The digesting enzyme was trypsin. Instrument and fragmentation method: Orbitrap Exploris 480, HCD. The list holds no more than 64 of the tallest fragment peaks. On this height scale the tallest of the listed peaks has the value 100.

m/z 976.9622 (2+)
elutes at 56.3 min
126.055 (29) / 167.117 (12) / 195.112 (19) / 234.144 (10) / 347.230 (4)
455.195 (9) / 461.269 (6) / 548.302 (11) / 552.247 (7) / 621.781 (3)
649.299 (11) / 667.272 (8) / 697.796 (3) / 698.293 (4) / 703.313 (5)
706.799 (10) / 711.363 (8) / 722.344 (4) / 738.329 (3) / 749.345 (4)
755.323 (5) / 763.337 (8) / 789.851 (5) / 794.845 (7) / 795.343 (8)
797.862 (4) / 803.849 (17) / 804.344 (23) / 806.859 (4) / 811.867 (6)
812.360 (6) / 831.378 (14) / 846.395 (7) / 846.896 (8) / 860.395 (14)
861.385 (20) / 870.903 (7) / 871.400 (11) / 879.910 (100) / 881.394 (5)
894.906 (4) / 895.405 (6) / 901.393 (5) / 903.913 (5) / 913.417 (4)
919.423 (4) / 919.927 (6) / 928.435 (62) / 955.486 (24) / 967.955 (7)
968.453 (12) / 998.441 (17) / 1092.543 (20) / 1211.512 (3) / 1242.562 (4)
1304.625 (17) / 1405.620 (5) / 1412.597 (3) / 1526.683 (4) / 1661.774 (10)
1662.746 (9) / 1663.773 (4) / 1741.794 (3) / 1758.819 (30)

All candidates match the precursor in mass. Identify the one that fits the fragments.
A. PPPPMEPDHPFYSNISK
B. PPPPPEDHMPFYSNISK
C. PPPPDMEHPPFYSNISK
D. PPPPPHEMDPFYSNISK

A = PPPPMEPDHPFYSNISK.

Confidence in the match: 0.99
Interpreted peaks:
mz,ion
167.117,a2
195.112,b2
234.144,y2
347.230,y3
455.195,PPME internal
461.269,y4
548.302,y5
552.247,PPPME internal
621.781,b11++
649.299,b6
667.272,PPMEPD internal
703.313,b12++
711.363,y6
794.845,b14-H2O++
795.343,b14-NH3++
803.849,b14++
804.344,b14++ isotope
831.378,y14++
860.395,b15++
861.385,b8
870.903,y15-H2O++
871.400,y15-NH3++
879.910,y15++
894.906,b16-H2O++
895.405,b16-NH3++
903.913,b16++
919.423,y16-H2O++
919.927,y16-NH3++
928.435,y16++
955.486,y8
967.955,precursor-H2O++
968.453,precursor-NH3++
998.441,b9
1092.543,y9
1242.562,b11
1304.625,y11
1405.620,b12
1661.774,y14
1741.794,y15-NH3
1758.819,y15